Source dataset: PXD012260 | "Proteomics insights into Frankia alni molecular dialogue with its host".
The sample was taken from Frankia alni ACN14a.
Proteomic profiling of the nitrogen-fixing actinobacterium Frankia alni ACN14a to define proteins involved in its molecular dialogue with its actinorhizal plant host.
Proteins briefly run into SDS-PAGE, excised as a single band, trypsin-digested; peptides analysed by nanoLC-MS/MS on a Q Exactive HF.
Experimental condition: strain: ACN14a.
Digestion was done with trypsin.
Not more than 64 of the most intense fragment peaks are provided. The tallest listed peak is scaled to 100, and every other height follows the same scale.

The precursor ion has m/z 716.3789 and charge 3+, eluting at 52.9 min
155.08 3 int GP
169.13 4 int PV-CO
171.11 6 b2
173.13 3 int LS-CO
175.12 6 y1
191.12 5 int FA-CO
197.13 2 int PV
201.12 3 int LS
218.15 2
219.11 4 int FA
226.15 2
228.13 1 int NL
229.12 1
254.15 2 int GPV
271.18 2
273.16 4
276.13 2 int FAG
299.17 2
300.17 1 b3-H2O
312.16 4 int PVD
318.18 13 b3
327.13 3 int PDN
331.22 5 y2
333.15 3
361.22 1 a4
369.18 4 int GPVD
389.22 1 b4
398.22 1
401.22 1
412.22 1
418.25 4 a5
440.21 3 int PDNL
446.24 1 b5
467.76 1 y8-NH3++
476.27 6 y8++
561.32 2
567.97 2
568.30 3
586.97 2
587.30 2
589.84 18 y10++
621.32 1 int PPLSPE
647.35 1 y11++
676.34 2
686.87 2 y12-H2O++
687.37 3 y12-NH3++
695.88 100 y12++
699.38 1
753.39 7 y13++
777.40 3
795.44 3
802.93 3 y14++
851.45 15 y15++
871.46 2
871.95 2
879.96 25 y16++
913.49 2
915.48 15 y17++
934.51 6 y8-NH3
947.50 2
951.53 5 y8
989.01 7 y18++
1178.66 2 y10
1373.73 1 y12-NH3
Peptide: GIFAGPVDPDNLPPLSPERR (prob. 99%)
Modified residues: none; Molecular formula: C96H151N27O29; Mass error: -1.0 ppm; Matched intensity: 87%; Bond coverage: 12 of 19; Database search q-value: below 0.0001; Protein match: Short-chain dehydrogenase (FRAAL5011, Q0RFU0); Measured neutral mass: 2146.115 Da; Order not fixed by the main ion series: G1-I2, N11-L12, P13-E18